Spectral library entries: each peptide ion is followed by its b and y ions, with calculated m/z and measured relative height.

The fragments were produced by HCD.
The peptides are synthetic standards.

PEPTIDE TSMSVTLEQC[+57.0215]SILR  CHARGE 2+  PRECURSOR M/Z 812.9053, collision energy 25
175.119 91 y1
189.087 54 b2
288.203 91 y2
401.287 36 y3
407.159 109 b4
488.319 73 y4
506.228 73 b5
607.276 54 b6
648.350 164 y5
718.865 91 y12^2
720.360 54 b7
776.408 291 y6
905.451 654 y7
1018.535 381 y8
1119.583 999 y9
1218.651 164 y10
1305.683 182 y11

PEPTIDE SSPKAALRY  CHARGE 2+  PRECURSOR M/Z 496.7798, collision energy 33
175.071 70 b2
182.081 20 y1
338.182 30 y2
361.221 160 y6^2
406.243 20 b8^2
409.748 999 y7^2
451.266 30 y3
453.264 140 y8^2
471.256 20 b5
522.303 210 y4
593.341 869 y5
721.436 300 y6
818.488 310 y7

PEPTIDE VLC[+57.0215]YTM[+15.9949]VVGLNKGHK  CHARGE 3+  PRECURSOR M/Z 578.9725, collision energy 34
147.113 340 y1
213.160 390 b2
284.172 150 y2
292.169 220 y5^2
341.193 190 y3
373.190 140 b3
377.222 40 y7^2
426.756 40 y8^2
469.288 120 y4
476.290 40 y9^2
549.808 100 y10^2
583.331 220 y5
600.332 200 y11^2
681.864 200 y12^2
696.415 110 y6
753.437 999 y7
761.879 340 y13^2
784.337 50 b6
818.421 90 y14^2
852.505 579 y8
883.405 20 b7
951.573 270 y9
1098.609 100 y10
1199.656 90 y11
1362.720 30 y12

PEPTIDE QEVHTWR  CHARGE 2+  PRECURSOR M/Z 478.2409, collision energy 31
175.119 490 y1
258.108 250 b2
300.156 749 y4^2
349.690 180 y5^2
357.177 60 b3
361.198 340 y2
414.212 60 y6^2
462.246 999 y3
599.305 899 y4
698.373 729 y5
781.363 50 b6
827.416 110 y6

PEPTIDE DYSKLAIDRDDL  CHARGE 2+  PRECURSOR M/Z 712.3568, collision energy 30
279.098 180 b2
366.130 110 b3
494.225 90 b4
518.257 120 y4
529.796 200 y9^2
531.783 60 b9^2
573.312 340 y10^2
589.296 280 b10^2
607.309 260 b5
633.284 200 y5
646.810 210 b11^2
654.843 220 y11^2
678.346 80 b6
746.368 360 y6
817.405 929 y7
930.489 999 y8
1058.584 150 y9
1145.616 220 y10